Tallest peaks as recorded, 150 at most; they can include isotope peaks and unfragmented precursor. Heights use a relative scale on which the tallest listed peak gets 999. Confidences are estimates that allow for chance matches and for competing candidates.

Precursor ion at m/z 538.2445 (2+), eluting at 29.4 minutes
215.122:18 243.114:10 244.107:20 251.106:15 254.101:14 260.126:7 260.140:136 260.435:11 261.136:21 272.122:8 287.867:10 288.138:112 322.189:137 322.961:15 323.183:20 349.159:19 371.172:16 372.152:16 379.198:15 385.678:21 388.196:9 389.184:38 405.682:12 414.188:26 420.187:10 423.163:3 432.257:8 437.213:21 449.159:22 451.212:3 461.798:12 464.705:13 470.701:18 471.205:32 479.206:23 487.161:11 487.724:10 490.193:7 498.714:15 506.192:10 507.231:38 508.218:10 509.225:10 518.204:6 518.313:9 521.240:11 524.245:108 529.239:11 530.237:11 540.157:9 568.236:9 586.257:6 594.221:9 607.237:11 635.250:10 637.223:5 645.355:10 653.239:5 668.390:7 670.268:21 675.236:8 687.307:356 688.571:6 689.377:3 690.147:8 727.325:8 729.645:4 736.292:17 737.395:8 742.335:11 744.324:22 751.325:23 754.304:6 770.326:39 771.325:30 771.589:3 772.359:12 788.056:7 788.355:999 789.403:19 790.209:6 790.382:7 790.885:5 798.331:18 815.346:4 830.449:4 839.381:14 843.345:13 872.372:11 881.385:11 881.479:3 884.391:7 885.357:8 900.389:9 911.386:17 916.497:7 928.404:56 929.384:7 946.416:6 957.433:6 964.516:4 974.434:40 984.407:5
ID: TWTYSDFR (confidence 99%)
PTMs: none; Molecular formula: C50H66N12O15; Calculated mass: 1074.4771 Da; Mass error: -2.4 ppm; Protein match: TonB dependent receptor (CCNA_03615, A0A0H3CDK2); Species: Caulobacter vibrioides; Observed mass: 1074.474 Da; Cleavage: one end was not made by the enzyme; Stretches of unproven order: F7-R8
Fragment ions: 260.140 = a2 | 288.138 = b2 | 322.189 = y2 | 371.172 = b3-H2O | 385.678 = y6-H2O^2 | 389.184 = b3 | 420.187 = y3-NH3 | 437.213 = y3 | 479.206 = y7-NH3^2 | 487.724 = y7^2 | 524.245 = y4 | 529.239 = p-H2O^2 | 687.307 = y5 | 736.292 = b6-H2O | 754.304 = b6 | 788.355 = y6 | 974.434 = y7

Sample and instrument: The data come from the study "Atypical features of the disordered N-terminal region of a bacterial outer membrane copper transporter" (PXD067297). The sample under study is from Caulobacter vibrioides NA1000. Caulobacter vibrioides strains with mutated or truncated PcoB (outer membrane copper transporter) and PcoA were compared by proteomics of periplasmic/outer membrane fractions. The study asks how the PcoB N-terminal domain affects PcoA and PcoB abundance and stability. Digestion: trypsin. These spectra were measured on timsTOF Pro.